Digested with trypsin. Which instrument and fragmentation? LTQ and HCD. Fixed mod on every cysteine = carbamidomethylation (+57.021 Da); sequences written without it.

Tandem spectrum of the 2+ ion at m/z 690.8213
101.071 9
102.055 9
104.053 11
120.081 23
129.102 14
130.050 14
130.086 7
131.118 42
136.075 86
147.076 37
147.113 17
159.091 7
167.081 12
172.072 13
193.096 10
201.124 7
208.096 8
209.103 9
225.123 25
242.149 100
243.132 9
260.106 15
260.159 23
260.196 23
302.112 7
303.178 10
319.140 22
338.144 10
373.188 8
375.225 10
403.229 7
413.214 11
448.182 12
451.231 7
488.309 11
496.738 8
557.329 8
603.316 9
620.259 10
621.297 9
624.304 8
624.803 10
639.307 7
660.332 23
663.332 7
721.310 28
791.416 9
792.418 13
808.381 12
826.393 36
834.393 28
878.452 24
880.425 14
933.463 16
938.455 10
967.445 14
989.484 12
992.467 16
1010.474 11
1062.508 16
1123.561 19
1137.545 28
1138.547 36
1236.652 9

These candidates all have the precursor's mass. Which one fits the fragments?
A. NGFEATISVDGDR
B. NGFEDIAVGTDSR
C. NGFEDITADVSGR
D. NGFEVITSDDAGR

D, NGFEVITSDDAGR. A count of matched b and y ions gives 6 for A, 5 for B, 5 for C and 10 for D.

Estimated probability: 0.99
Interpreted peaks: 102.06 = Imm-E, 120.08 = Imm-F, 172.07 = b2, 302.11 = b3-NH3, 303.18 = y3, 319.14 = b3, 448.18 = b4, 620.26 = y6, 660.33 = b6, 721.31 = y7, 834.39 = y8, 933.46 = y9, 1062.51 = y10